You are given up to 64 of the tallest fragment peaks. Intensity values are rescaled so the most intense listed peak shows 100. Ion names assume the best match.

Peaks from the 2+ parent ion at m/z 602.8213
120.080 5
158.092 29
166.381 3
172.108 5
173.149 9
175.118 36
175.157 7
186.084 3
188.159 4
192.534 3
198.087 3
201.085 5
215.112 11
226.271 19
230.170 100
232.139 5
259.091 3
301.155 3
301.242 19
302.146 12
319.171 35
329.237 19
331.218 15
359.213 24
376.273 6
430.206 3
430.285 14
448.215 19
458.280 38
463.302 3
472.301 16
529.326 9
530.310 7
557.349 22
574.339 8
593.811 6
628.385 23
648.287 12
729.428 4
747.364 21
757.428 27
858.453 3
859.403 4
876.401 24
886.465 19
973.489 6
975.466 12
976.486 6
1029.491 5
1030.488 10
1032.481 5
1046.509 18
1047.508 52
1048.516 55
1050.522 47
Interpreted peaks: y1 175.118 | y2 232.139 | y3 319.171 | y4 448.215 | y6 648.287 | y7 747.364 | y8 876.401 | b1 329.237 | b2 458.280 | b3 557.349 | b4 628.385 | b5 757.428 | b6 886.465 | b7 973.489 | y1-NH3 158.092 | y2-NH3 215.112 | y3-NH3 302.146 | y4-H2O 430.206 | a1 301.242 | a2 430.285 | a5 729.428 | precursor-H2O²⁺ 593.811 | internal AE 201.085 | internal EE 259.091 | whole tag 230.170
Peptide: (+229.16)-VEVAEESGR - very high, 99%
Molecular formula: C47[13C]4H86N13[15N]O19; Theoretical neutral mass: 1203.6298 Da; Mass error: -1.5 ppm; Explained intensity: 58%; Termini: one end was not made by the enzyme; Residues whose order the peaks leave open: none

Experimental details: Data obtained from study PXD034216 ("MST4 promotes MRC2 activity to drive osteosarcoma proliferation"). This one is from Homo sapiens. Experimental condition: strain: SaOS-2; material: osteosarcoma cells; tmt mix: MST4 overexpression and empty vector control, three replicates each. The protein sample was treated with trypsin for digestion. MS/MS on Orbitrap Fusion, fragmentation by HCD.